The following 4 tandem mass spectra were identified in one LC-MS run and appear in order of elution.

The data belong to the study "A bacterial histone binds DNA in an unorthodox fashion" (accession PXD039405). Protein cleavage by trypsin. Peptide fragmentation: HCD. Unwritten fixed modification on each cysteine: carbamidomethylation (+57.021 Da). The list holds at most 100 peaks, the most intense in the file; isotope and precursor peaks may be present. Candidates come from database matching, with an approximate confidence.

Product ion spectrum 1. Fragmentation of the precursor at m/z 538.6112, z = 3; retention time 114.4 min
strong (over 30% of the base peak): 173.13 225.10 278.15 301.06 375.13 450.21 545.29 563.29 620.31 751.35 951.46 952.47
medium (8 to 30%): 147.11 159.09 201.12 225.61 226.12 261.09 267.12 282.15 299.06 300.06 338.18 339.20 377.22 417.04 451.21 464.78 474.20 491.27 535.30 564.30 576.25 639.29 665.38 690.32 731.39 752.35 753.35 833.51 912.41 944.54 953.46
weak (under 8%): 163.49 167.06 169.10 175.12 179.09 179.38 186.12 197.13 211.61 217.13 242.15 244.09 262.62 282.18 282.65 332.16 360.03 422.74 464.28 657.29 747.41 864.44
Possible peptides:
  HSPQLVSIMENVMK as its M+1 isotope	0.99
Mods: none; Matched intensity: 71%
Labelled peaks: 147.11 -> y1+ | 173.13 -> int(SI-CO) | 201.12 -> int(SI) | 225.10 -> b2+ | 225.61 -> b4++ | 226.12 -> int(PQ) | 244.09 -> int(EN) | 261.09 -> int(ME) | 278.15 -> y2+ | 282.15 -> b5++ | 282.65 -> b5++ isotope | 332.16 -> int(SIM) | 339.20 -> int(PQL) | 375.13 -> int(MEN) | 377.22 -> y3+ | 422.74 -> b8-H2O++ | 450.21 -> b4+ | 451.21 -> b4+ isotope | 474.20 -> int(MENV) | 491.27 -> y4+ | 535.30 -> a5+ | 545.29 -> b5-H2O+ | 563.29 -> b5+ | 564.30 -> b5+ isotope | 620.31 -> y5+ | 731.39 -> b7-H2O+ | 751.35 -> y6+ | 752.35 -> y6+ isotope | 753.35 -> y6+ 2nd isotope | 864.44 -> y7+ | 951.46 -> y8+

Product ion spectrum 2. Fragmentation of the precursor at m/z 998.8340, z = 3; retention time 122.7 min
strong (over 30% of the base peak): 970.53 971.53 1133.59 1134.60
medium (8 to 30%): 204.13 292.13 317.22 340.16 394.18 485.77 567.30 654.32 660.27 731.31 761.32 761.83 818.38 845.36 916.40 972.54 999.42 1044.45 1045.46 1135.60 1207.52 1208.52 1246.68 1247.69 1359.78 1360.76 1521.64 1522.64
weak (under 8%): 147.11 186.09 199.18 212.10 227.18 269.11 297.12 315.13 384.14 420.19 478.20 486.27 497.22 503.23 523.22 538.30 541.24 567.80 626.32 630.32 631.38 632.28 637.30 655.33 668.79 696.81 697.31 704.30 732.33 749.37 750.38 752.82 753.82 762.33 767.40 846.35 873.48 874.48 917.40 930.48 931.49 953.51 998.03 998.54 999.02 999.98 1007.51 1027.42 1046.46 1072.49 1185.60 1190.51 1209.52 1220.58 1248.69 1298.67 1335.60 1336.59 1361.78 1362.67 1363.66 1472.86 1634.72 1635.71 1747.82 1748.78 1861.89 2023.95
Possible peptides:
  MHDLYANAQYQGEILLYPNQSNILGK as its M+1 isotope	0.99
Mods: none; Matched intensity: 77%
Labelled peaks: 147.11 -> y1+ | 186.09 -> int(AN) | 199.18 -> int(IL-CO) | 204.13 -> y2+ | 212.10 -> int(PN) | 227.18 -> int(IL) | 269.11 -> b2+ | 292.13 -> int(QY) | 297.12 -> int(QGE-H2O) | 315.13 -> int(QGE) | 317.22 -> y3+ | 340.16 -> int(PNQ) | 384.14 -> b3+ | 420.19 -> int(QYQ) | 485.77 -> y9++ | 486.27 -> y9++ isotope | 497.22 -> b4+ | 503.23 -> int(YPNQ) | 541.24 -> int(PNQSN) | 567.30 -> y10++ | 567.80 -> y10++ isotope | 631.38 -> y6+ | 632.28 -> a5+ | 654.32 -> int(PNQSNI) | 660.27 -> b5+ | 696.81 -> b12++ | 697.31 -> b12++ isotope | 731.31 -> b6+ | 752.82 -> b13-NH3++ | 761.32 -> b13++ | 761.83 -> b13++ isotope | 762.33 -> b13++ 2nd isotope | 845.36 -> b7+ | 873.48 -> y8+ | 874.48 -> y8+ isotope | 916.40 -> b8+ | 917.40 -> b8+ isotope | 953.51 -> y9-NH3+ | 970.53 -> y9+ | 971.53 -> y9+ isotope | 972.54 -> y9+ 2nd isotope | 1027.42 -> b9-NH3+ | 1044.45 -> b9+ | 1045.46 -> b9+ isotope | 1046.46 -> b9+ 2nd isotope | 1133.59 -> y10+ | 1134.60 -> y10+ isotope | 1135.60 -> y10+ 2nd isotope | 1190.51 -> b10-NH3+ | 1207.52 -> b10+ | 1208.52 -> b10+ isotope | 1209.52 -> b10+ 2nd isotope | 1246.68 -> y11+ | 1247.69 -> y11+ isotope | 1359.78 -> y12+ | 1472.86 -> y13+ | 1521.64 -> b13+ | 1522.64 -> b13+ isotope | 1634.72 -> b14+ | 1635.71 -> b14+ isotope | 1747.82 -> b15+ | 2023.95 -> b17+

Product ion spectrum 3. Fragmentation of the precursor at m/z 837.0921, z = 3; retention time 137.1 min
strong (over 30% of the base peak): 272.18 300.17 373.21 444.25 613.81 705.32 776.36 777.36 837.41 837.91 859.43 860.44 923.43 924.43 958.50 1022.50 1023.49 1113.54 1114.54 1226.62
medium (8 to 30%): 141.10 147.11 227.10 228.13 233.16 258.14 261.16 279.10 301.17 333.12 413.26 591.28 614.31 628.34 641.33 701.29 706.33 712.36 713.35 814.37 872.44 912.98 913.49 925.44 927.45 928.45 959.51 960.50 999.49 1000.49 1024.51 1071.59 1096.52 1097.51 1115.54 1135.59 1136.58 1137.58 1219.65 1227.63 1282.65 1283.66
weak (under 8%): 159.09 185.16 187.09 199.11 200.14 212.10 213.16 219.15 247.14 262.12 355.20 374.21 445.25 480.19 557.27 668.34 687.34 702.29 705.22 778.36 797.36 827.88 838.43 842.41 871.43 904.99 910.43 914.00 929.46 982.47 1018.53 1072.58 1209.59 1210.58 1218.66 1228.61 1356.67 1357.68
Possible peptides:
  LWITNGNEANIFIVFANM[Oxidation]APEK as its M+1 isotope	0.99
Mods: oxidation on M18; Matched intensity: 71%
Labelled peaks: 147.11 -> y1+ | 159.09 -> immonium W | 185.16 -> int(IV-CO) | 199.11 -> int(PE-CO) | 200.14 -> int(NI-CO) | 213.16 -> int(IV) | 219.15 -> int(VF-CO) | 227.10 -> int(PE) | 228.13 -> int(NI) | 233.16 -> int(IF-CO) | 247.14 -> int(VF) | 258.14 -> y2-H2O+ | 261.16 -> int(IF) | 272.18 -> a2+ | 300.17 -> b2+ | 301.17 -> b2+ isotope | 333.12 -> int(ANM[Oxidation]) | 355.20 -> y3-H2O+ | 373.21 -> y3+ | 374.21 -> y3+ isotope | 413.26 -> b3+ | 444.25 -> y4+ | 445.25 -> y4+ isotope | 480.19 -> int(FANM[Oxidation]) | 591.28 -> y5+ | 628.34 -> b5+ | 641.33 -> y6-CH4SO+ | 668.34 -> b6-NH3+ | 705.32 -> y6+ | 706.33 -> y6+ isotope | 712.36 -> y7-CH4SO+ | 776.36 -> y7+ | 777.36 -> y7+ isotope | 859.43 -> y8-CH4SO+ | 860.44 -> y8-CH4SO+ isotope | 910.43 -> b8-H2O+ | 923.43 -> y8+ | 924.43 -> y8+ isotope | 925.44 -> y8+ 2nd isotope | 928.45 -> b8+ | 929.46 -> b8+ isotope | 958.50 -> y9-CH4SO+ | 959.51 -> y9-CH4SO+ isotope | 982.47 -> b9-NH3+ | 999.49 -> b9+ | 1000.49 -> b9+ isotope | 1022.50 -> y9+ | 1023.49 -> y9+ isotope | 1096.52 -> b10-NH3+ | 1113.54 -> b10+ | 1114.54 -> b10+ isotope | 1115.54 -> b10+ 2nd isotope | 1135.59 -> y10+ | 1209.59 -> b11-NH3+ | 1226.62 -> b11+ | 1227.63 -> b11+ isotope | 1282.65 -> y11+ | 1356.67 -> b12-NH3+ | 1357.68 -> b12-NH3+ isotope

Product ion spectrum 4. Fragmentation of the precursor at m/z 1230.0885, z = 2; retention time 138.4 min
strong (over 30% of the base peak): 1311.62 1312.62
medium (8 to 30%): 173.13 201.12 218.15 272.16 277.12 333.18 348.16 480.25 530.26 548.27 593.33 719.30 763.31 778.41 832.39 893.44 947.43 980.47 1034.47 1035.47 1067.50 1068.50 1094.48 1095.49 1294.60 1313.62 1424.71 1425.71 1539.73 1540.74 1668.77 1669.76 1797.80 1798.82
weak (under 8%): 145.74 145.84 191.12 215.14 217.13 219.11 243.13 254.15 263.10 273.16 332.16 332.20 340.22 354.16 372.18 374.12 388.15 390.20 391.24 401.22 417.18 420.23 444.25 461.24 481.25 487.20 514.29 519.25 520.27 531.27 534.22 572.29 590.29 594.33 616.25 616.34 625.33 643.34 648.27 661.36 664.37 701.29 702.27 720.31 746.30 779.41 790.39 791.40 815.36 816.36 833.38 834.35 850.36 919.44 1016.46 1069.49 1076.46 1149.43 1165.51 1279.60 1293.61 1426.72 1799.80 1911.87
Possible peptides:
  SLAFELEEDLPFSSDNAIFDAK as its M+1 isotope	0.99
Mods: none; Matched intensity: 78%
Labelled peaks: 173.13 -> a2+ | 191.12 -> int(AF-CO) | 201.12 -> b2+ | 215.14 -> int(EL-CO) | 218.15 -> y2+ | 219.11 -> int(AF) | 243.13 -> int(EL) | 254.15 -> b3-H2O+ | 263.10 -> int(FD) | 272.16 -> b3+ | 273.16 -> b3+ isotope | 277.12 -> int(FE) | 332.16 -> int(PFS) | 332.20 -> int(LAF) | 333.18 -> y3+ | 348.16 -> int(AFE) | 354.16 -> int(ELE-H2O) | 372.18 -> int(ELE) | 374.12 -> int(EED) | 388.15 -> int(SDNA) | 390.20 -> int(FEL) | 401.22 -> b4-H2O+ | 461.24 -> int(LAFE) | 480.25 -> y4+ | 481.25 -> y4+ isotope | 487.20 -> int(LEED) | 520.27 -> a5+ | 530.26 -> b5-H2O+ | 531.27 -> b5-H2O+ isotope | 534.22 -> int(PFSSD) | 548.27 -> b5+ | 593.33 -> y5+ | 594.33 -> y5+ isotope | 643.34 -> b6-H2O+ | 661.36 -> b6+ | 664.37 -> y6+ | 778.41 -> y7+ | 779.41 -> y7+ isotope | 893.44 -> y8+ | 919.44 -> b8+ | 980.47 -> y9+ | 1016.46 -> b9-H2O+ | 1034.47 -> b9+ | 1035.47 -> b9+ isotope | 1067.50 -> y10+ | 1068.50 -> y10+ isotope | 1293.61 -> y12-H2O+ | 1294.60 -> y12-NH3+ | 1311.62 -> y12+ | 1312.62 -> y12+ isotope | 1313.62 -> y12+ 2nd isotope | 1424.71 -> y13+ | 1425.71 -> y13+ isotope | 1426.72 -> y13+ 2nd isotope | 1539.73 -> y14+ | 1540.74 -> y14+ isotope | 1668.77 -> y15+ | 1797.80 -> y16+ | 1798.82 -> y16+ isotope